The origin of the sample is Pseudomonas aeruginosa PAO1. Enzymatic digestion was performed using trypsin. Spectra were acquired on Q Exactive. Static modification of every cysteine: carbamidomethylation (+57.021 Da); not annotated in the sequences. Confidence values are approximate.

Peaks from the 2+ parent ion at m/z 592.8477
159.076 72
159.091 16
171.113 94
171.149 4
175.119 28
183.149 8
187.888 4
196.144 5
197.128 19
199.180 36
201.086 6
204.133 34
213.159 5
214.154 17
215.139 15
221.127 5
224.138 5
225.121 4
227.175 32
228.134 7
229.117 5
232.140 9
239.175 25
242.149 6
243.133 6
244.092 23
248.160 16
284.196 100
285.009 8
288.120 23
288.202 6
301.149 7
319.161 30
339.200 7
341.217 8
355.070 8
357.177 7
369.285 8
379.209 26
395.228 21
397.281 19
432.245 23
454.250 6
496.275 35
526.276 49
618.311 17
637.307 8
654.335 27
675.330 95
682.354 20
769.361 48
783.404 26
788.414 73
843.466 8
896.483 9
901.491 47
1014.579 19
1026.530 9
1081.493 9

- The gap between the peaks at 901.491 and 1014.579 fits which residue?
  They sit 113.088 apart, and that matches leucine or isoleucine (L/I) (residue mass 113.084).

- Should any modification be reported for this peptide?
  No reportable modification.

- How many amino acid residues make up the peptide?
  The peptide is 12 residues long.

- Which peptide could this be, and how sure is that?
  1) AVILLGGELDGK [0.99]

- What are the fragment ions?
  b2: 171.113
int. IL-CO: 199.180
y2: 204.133
int. VI: 213.159
int. EL-CO: 215.139
int. EL-H2O: 225.121
int. IL: 227.175
int. LGG: 228.134
int. LD: 229.117
int. EL: 243.133
int. GGE: 244.092
b3: 284.196
y3-H2O: 301.149
y3: 319.161
int. LLGG: 341.217
int. LGGE: 357.177
a4: 369.285
b4: 397.281
y4: 432.245
y6: 618.311
y7: 675.330
y8: 788.414
y9: 901.491
y10: 1014.579
Likely interfering peptide: SAELTWTFTK, charge 2, m/z 592.30; its peaks: b2 159.076, y2 248.160, b3 288.120, y3 395.228, y4 496.275, y5 682.354, y6 783.404, y7 896.483